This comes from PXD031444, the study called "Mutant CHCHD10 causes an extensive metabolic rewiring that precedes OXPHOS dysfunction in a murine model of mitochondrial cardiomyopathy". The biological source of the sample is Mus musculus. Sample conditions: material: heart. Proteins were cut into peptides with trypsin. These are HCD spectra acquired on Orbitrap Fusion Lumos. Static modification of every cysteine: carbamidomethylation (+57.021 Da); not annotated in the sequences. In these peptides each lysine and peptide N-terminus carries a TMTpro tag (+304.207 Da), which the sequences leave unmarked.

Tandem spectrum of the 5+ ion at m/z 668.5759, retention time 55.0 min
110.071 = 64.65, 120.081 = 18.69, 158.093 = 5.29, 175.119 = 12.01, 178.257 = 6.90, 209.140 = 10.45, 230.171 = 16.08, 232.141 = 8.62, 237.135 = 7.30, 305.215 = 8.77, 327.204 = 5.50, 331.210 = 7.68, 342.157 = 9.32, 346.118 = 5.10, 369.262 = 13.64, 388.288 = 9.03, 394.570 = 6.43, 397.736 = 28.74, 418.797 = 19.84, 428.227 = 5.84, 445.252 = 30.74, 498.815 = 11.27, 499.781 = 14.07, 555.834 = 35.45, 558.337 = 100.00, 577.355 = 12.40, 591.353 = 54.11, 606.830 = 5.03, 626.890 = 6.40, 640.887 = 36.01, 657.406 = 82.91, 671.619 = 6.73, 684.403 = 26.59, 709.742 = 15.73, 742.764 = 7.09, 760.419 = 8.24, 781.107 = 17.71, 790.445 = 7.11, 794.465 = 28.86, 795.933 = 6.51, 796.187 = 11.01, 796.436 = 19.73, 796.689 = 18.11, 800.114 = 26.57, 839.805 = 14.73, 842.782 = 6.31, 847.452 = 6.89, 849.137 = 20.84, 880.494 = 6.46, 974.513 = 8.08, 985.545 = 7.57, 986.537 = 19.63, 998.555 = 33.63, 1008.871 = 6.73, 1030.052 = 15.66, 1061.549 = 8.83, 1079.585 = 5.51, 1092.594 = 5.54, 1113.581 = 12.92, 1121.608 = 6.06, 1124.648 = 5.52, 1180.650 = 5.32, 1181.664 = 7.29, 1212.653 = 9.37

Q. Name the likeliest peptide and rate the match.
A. KVCNAVSPDKDVDGFHVINVGR
Probability: 0.99

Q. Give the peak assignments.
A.
558.337 y(5)
657.406 y(6)
110.071 imm H
591.353 b(5) 2+
640.887 b(6) 2+
555.834 b(4) 2+
998.555 y(9)
445.252 y(4)
794.465 y(7)
397.736 y(7) 2+
684.403 b(7) 2+
800.114 b(14) 3+
849.137 b(15) 3+
418.797 b(2) 2+
986.537 y(15) 2+
120.081 imm F
781.107 b(13) 3+
709.742 b(11) 3+
1030.052 y(16) 2+
499.781 y(9) 2+
369.262 b(1) 2+
1113.581 y(10)
175.119 y(1)
498.815 b(3) 2+
209.140 internal-HV-CO
1212.653 y(11)
342.157 internal-GFH
305.215 whole tag
232.141 y(2)
760.419 internal-PDKD
974.513 internal-PDKDVD
331.210 y(3)
237.135 internal-HV
790.445 b(9) 2+
742.764 b(12) 3+
880.494 y(13) 2+
428.227 y(4)-NH3
1079.585 y(17) 2+
327.204 internal-VIN
158.093 y(1)-NH3
346.118 internal-CNA
606.830 y(11) 2+

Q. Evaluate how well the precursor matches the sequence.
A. The mass error is +1.3 ppm, as the calculated m/z is 668.5750.

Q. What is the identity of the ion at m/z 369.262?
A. The peak at m/z 369.262 is b(1) 2+: the first residue (K), charge 2+.

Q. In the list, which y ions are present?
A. y1, y2, y3, y4, y5, y6, y7, y9, y10, y11, y13, y15, y16 and y17.

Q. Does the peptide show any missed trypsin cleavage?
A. The enzyme failed to cut after K1 and K10, giving a count of 2.